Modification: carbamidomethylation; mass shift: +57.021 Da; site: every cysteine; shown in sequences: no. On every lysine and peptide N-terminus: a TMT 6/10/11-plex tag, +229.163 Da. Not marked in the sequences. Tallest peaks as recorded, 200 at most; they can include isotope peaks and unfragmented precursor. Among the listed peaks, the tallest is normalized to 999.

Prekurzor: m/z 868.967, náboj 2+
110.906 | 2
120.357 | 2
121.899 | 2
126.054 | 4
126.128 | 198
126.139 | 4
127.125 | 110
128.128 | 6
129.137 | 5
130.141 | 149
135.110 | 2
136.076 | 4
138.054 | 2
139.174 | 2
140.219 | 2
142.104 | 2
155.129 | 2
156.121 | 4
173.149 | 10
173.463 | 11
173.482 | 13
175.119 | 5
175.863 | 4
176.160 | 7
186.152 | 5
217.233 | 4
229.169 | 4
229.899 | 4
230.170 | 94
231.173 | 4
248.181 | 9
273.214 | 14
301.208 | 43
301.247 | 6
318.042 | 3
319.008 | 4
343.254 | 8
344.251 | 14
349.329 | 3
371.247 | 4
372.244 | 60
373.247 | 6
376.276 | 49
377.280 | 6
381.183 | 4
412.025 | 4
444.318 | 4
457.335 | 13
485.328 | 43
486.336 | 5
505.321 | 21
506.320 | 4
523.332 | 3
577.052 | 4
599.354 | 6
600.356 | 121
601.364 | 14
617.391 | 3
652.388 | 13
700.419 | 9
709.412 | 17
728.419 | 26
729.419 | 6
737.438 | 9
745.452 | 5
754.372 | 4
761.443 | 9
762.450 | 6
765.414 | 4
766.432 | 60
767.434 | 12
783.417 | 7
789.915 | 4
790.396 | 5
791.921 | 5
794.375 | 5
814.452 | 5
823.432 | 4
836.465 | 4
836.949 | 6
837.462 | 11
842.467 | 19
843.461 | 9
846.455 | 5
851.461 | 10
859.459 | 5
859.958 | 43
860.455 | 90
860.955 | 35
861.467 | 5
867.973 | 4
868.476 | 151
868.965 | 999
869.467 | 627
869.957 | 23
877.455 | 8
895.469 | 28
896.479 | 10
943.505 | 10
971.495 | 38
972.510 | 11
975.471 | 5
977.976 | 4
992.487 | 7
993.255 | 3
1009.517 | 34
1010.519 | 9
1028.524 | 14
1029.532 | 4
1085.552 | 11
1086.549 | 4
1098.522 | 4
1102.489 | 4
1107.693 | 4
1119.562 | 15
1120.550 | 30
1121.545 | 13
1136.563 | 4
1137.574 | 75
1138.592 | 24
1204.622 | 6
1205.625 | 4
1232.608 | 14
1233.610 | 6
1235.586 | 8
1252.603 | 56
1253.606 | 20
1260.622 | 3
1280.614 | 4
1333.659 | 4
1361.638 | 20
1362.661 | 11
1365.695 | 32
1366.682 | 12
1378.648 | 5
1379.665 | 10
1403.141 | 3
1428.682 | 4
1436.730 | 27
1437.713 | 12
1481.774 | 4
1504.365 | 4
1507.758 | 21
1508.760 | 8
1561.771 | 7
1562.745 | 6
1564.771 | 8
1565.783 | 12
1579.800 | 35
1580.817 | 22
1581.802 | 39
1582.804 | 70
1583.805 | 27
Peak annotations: y1 = 376.276 | y2 = 505.321 | y3 = 652.388 | y4 = 709.412 | y5 = 766.432 | y6 = 895.469 | y7 = 1009.517 | y8 = 1137.574 | y9 = 1252.603 | y10 = 1365.695 | y11 = 1436.730 | b1 = 301.208 | b2 = 372.244 | b3 = 485.328 | b4 = 600.356 | b5 = 728.419 | b6 = 842.467 | b7 = 971.495 | b8 = 1028.524 | b9 = 1085.552 | b10 = 1232.608 | b11 = 1361.638 | y6-H2O = 877.455 | y7-NH3 = 992.487 | y8-H2O = 1119.562 | y8-NH3 = 1120.550 | y9-NH3 = 1235.586 | a1 = 273.214 | a2 = 344.251 | a3 = 457.335 | a5 = 700.419 | a7 = 943.505 | a10 = 1204.622 | a11 = 1333.659 | precursor-H2O^2 = 859.958 | precursor-NH3^2 = 860.455 | precursor^2 = 868.965 | whole tag = 230.170 | reporter ion = 126.128 | reporter ion = 127.125 | reporter ion = 128.128 | reporter ion = 129.137 | reporter ion = 130.141 | whole tag+i = 231.173 | b2+i = 373.247 | y1+i = 377.280 | b3+i = 486.336 | y2+i = 506.320 | b4+i = 601.364 | b5+i = 729.419 | y5+i = 767.434 | precursor-NH3^2+i = 860.955 | precursor^2+i = 869.467 | y6+i = 896.479 | y7+i = 1010.519 | b8+i = 1029.532 | b9+i = 1086.549 | y8-NH3+i = 1121.545 | a10+i = 1205.625 | b10+i = 1233.610 | y9+i = 1253.606
Best hit: AAIDQNEGGFEK
Match confidence: 99%
Monoisotopic mass: 1735.9147 Da; Bond coverage: 11 of 11; Protein's organism: Chlamydomonas reinhardtii; Precursor neutral mass: 1735.919 Da; Residues whose order the peaks leave open: none

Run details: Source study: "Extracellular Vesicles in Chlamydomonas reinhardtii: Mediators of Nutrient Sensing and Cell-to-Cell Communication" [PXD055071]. The sample under study is from Chlamydomonas reinhardtii. Experimental condition: material: extracellular vesicles from culture medium. The proteins had been digested by trypsin. The peptide ions were fragmented by HCD; the mass spectrometer was Orbitrap Fusion.